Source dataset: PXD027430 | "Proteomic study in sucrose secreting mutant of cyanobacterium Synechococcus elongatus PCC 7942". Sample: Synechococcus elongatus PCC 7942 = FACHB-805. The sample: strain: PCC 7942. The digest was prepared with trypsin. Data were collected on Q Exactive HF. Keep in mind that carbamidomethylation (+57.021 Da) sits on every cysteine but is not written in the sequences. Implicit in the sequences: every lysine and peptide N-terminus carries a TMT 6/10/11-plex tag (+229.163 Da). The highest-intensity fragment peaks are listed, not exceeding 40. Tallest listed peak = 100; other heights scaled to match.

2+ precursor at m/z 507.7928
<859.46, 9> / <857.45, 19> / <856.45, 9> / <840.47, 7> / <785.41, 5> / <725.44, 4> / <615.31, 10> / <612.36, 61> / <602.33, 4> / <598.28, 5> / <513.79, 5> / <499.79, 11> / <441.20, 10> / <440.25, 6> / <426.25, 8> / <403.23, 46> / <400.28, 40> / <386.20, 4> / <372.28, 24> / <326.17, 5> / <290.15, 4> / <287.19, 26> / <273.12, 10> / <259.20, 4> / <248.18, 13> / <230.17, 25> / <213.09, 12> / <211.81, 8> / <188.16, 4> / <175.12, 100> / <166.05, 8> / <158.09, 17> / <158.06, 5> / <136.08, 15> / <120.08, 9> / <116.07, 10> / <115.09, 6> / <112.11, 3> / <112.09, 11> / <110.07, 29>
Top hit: GLPDLDR
Assignment confidence: very strong
Other contenders: none found
Mods: only the fixed ones
Molecular formula: C41[13C]4H76N11[15N]O14
Theoretical neutral mass: 1013.5708 Da
Precursor mass error: +0.2 ppm
Intensity explained: 70%
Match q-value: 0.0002
Measured neutral mass: 1013.571 Da
Labelled peaks:
y1	175.12
y2	290.15
y3	403.23
y5	615.31
b1	287.19
b2	400.28
b4	612.36
b5	725.44
b6	840.47
y1-NH3	158.09
y2-NH3	273.12
y3-NH3	386.20
y5-NH3	598.28
a1	259.20
a2	372.28
internal PD	213.09
internal LPD	326.17
internal PDLD	441.20
Imm-R-NH3	112.09
intact tag	230.17